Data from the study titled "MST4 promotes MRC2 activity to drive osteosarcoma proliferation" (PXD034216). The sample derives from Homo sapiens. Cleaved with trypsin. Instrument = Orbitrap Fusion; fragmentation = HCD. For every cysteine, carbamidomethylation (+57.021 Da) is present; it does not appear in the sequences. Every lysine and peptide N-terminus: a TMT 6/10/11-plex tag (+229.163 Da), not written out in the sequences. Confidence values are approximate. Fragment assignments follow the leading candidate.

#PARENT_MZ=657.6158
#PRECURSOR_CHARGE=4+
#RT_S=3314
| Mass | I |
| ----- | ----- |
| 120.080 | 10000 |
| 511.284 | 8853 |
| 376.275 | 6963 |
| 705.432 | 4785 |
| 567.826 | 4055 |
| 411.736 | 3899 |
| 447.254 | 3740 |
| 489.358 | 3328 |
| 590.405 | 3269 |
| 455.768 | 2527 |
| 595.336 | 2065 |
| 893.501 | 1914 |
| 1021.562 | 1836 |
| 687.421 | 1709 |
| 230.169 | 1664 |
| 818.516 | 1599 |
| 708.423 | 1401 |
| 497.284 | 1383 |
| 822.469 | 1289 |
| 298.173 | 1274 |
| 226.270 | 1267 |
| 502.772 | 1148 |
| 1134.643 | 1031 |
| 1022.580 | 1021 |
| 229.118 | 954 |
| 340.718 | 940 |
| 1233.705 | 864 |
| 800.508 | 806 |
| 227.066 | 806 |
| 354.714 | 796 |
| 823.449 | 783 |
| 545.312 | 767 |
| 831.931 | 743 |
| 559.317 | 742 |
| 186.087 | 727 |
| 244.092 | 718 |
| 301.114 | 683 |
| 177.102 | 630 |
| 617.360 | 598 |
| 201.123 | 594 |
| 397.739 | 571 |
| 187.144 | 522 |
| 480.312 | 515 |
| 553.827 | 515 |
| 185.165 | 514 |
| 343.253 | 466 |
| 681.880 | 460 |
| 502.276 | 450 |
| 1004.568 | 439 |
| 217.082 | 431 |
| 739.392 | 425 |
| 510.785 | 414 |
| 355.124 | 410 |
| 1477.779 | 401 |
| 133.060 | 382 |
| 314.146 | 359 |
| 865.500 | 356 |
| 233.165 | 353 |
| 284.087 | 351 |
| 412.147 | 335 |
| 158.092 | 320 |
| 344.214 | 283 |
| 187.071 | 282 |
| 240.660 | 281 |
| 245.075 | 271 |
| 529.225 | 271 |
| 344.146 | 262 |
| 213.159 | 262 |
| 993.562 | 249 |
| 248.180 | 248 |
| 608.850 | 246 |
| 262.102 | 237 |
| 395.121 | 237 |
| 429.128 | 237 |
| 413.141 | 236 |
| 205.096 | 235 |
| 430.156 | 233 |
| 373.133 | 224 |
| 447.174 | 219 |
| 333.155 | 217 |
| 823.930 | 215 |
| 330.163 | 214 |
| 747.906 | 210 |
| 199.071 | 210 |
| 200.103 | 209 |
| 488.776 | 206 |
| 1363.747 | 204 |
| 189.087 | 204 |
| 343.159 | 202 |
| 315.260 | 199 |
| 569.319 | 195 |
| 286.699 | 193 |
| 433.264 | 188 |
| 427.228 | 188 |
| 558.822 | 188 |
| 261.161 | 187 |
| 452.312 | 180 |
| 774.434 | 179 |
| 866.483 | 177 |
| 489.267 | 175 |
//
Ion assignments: 376.28 [y1 +K], 489.36 [y2 +L], 590.41 [y3 +T], 705.43 [y4 +D], 818.52 [y5 +L], 343.25 [b1 +L], 480.31 [b2 +H], 240.66 [b2^2+], 595.34 [b3 +D], 298.17 [b3^2+], 708.42 [b4 +I], 354.71 [b4^2+], 822.47 [b5 +N], 411.74 [b5^2+], 893.50 [b6 +A], 447.25 [b6^2+], 1021.56 [b7 +Q], 511.28 [b7^2+], 1134.64 [b8 +L], 567.83 [b8^2+], 1233.71 [b9 +V], 617.36 [b9^2+], 681.88 [b10^2+ +E], 1477.78 [b11 +D], 739.39 [b11^2+], 831.93 [b13^2+ +QG], 286.70 [y3-18^2+], 687.42 [y4-18], 344.21 [y4-18^2+], 800.51 [y5-18], 502.28 [b7-18^2+], 502.77 [b7-17^2+], 558.82 [b8-18^2+], 559.32 [b8-17^2+], 608.85 [b9-17^2+], 315.26 [a1], 452.31 [a2], 993.56 [a7], 158.09 [NA-28 internal], 177.10 [GF-28 internal], 185.17 [LV-28 internal], 186.09 [NA internal], 189.09 [DT-28 internal], 199.07 [DT-18 internal], 200.10 [AQ internal], 201.12 [DI-28 internal], 205.10 [GF internal], 213.16 [LV internal], 217.08 [DT internal], 227.07 [ED-18 internal], 229.12 [DI internal], 233.17 [FL-28 internal], 244.09 [DQ internal], 245.08 [ED internal], 261.16 [FL internal], 301.11 [DQG internal], 314.15 [NAQ internal], 330.16 [LDT internal], 333.16 [QGF internal], 343.16 [DIN internal], 344.15 [VED internal], 355.12 [EDQ-18 internal], 373.13 [EDQ internal], 427.23 [INAQ internal], 430.16 [EDQG internal], 120.08 [imm F], 230.17 [intact tag]
Candidate: LHDINAQLVEDQGFLDTLK
Confidence: secure
Other candidates: -
Calculated mass: 2626.4372 Da | Mass error: -1.2 ppm | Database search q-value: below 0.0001 | Protein match: AP-1 complex subunit beta-1 (AP1B1, Q10567) | Organism: Homo sapiens